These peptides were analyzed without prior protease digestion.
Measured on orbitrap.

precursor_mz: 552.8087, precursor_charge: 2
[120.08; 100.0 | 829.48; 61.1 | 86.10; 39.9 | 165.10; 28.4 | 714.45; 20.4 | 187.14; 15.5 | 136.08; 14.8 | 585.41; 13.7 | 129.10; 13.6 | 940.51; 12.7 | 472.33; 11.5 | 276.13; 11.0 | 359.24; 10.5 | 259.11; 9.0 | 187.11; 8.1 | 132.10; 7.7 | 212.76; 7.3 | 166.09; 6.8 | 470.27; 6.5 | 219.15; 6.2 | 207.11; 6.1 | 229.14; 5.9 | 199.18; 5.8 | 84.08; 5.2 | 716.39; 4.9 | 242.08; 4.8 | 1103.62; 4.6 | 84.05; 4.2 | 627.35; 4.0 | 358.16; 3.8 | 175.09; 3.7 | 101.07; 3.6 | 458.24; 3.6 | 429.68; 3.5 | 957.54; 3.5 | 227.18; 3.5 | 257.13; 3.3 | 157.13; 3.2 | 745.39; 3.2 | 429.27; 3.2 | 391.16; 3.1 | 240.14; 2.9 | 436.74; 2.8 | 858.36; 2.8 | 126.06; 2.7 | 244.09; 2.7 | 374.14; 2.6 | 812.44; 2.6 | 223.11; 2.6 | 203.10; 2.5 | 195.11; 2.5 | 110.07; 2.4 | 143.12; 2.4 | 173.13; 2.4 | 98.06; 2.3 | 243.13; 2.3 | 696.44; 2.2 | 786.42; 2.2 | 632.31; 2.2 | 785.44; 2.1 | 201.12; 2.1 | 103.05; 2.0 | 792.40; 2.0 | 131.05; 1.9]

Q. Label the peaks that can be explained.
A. y1 = 132.10, y3 = 359.24, y4 = 472.33, y5 = 585.41, y6 = 714.45, y7 = 829.48, y8 = 957.54, b2 = 276.13, b3 = 391.16, y6-H2O = 696.44, y8-NH3 = 940.51, y8-H2O 2+ = 470.27, b2-NH3 = 259.11, b3-NH3 = 374.14, int. LI-CO = 199.18, int. LI = 227.18, int. EL = 243.13, int. QD = 244.09, int. DEL = 358.16, imm(E-H2O) = 84.05, imm(L/I) = 86.10, imm(Q) = 101.07, imm(F) = 120.08

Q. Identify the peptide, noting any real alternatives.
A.
* FQDELIRAI (prob. 99%)